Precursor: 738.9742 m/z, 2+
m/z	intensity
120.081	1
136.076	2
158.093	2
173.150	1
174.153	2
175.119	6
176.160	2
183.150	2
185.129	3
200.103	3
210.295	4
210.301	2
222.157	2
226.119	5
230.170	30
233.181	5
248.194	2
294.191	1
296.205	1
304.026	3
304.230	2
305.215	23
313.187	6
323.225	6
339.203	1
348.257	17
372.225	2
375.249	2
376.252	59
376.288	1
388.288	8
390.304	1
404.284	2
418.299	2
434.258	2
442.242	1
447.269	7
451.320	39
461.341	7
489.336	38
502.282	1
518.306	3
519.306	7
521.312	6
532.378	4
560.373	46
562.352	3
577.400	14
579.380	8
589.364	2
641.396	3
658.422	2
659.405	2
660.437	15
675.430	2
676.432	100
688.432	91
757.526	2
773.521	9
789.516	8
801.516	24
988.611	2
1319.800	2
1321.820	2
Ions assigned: {"int LA": 185.129, "int AQ": 200.103, "int PQ": 226.119, "tag ion": 305.215, "int LAQ": 313.187, "int QIP": 339.203, "a1": 348.257, "b1": 376.252, "y1": 451.320, "a2": 461.341, "b2": 489.336, "a3": 532.378, "b3": 560.373, "y2-NH3": 562.352, "y2": 579.380, "y3-H2O": 658.422, "y3-NH3": 659.405, "a4": 660.437, "y3": 676.432, "b4": 688.432, "a5": 773.521, "y4": 789.516, "b5": 801.516, "y6": 988.611}
Proposed peptide: [+304.2071]-ALAQIPQK[+304.2071], 99%
Elemental formula: C55[13C]14H119N13[15N]4O17
Calculated monoisotopic mass: 1475.9321 Da
Share of listed intensity explained: 77%
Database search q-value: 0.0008
Observed mass: 1475.934 Da
Peptide ends: one end was not made by the enzyme
Residues whose order the peaks leave open: none

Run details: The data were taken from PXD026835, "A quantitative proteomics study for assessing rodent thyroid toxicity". The sample is from Rattus norvegicus. Experimental condition: strain: Wistar (RjHan:WI), male; material: liver; fraction: 1. The proteins had been digested by trypsin. Instrument: Q Exactive HF, HCD.